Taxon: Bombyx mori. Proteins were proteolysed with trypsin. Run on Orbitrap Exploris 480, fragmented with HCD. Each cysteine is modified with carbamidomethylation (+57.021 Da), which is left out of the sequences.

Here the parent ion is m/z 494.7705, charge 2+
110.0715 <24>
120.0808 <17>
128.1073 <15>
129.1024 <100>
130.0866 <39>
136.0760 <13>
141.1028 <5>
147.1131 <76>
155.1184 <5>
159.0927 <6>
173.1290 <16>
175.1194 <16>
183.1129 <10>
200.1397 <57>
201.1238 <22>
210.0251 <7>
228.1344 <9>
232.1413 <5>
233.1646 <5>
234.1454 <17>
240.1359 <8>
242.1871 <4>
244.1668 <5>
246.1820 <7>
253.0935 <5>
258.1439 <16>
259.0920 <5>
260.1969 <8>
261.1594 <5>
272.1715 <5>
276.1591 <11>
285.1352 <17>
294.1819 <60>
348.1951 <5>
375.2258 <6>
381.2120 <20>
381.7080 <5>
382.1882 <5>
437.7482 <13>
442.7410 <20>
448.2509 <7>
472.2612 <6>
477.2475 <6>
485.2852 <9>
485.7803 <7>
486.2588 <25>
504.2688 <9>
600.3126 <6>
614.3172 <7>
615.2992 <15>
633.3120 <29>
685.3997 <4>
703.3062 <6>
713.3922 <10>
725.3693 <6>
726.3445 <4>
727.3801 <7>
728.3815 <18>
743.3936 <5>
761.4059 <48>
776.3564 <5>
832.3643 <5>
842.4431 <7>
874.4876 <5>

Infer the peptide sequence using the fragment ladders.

Precursor m/z 494.7705, charge 2+, neutral mass 987.526 Da.

The y ladder begins at 19.018 (water plus a proton) and is read from the C-terminus:
y1 147.1131: +128.0953 = K
y2 276.1591: +129.0460 = E
y3 375.2258: +99.0667 = V
y4 504.2688: +129.0430 = E
y5 633.3120: +129.0432 = E
y6 761.4059: +128.0939 = K
y7 874.4876: +113.0817 = L/I
Final y -> MH+: 114.05 = N

b series, N-terminal residue first, counted from a proton (1.007):
b2 228.1344: +227.1271 = a gap that may be A + R, or L/I + N, or Q + V (this step gives no order)
b? 614.3172: +386.1828 = an unread stretch
b? 713.3922: +99.0750 = V
Gap from the last b ion to MH+ - H2O: 257.13 = a gap that may be A + W, or E + K, or R + T (this step gives no order)

The sequence assigned to this spectrum is NLKEEVEK, and its computed mass is 987.524 Da. The ladders do not distinguish L from I.

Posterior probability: 99%
Fragment assignments: y1 at 147.1131 | y2 at 276.1591 | y3 at 375.2258 | y4 at 504.2688 | y5 at 633.3120 | y6 at 761.4059 | y6++ at 381.2120 | y7 at 874.4876 | y7++ at 437.7482 | b2 at 228.1344 | b5 at 614.3172 | b6 at 713.3922 | y1-H2O at 129.1024 | y1-NH3 at 130.0866 | y2-H2O at 258.1439 | y5-H2O at 615.2992 | y6-H2O at 743.3936 | b6-H2O++ at 348.1951 | a2 at 200.1397 | parent-NH3++ at 486.2588 | internal LK at 242.1871 | internal EE at 259.0920